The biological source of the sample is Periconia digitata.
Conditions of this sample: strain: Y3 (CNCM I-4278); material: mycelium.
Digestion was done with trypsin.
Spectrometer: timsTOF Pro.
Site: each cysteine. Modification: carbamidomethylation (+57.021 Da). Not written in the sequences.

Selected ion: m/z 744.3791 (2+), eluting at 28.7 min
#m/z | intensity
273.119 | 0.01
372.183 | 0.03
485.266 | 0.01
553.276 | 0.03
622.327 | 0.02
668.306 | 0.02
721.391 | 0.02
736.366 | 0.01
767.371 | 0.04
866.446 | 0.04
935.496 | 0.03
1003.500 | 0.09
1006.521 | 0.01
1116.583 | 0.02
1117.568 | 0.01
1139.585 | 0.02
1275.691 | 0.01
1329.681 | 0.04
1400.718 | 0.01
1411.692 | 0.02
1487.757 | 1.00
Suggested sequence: SANVIHVVDFGMAK - 0.99
Modifications: none; Chemical formula: C66H106N18O19S; Calculated mass: 1486.7602 Da; Mass error: -11.1 ppm; Protein's organism: Periconia digitata; Observed mass: 1486.744 Da; Order not shown by the fragments: F10-G11, M12-K14
Identified fragments: b3+ = 273.119; b4+ = 372.183; b5+ = 485.266; y5+ = 553.276; b6+ = 622.327; y6+ = 668.306; b7+ = 721.391; y7+ = 767.371; y8+ = 866.446; b9+ = 935.496; y9+ = 1003.500; y10+ = 1116.583; b11+ = 1139.585; y12+ = 1329.681; y13+ = 1400.718; parent+ = 1487.757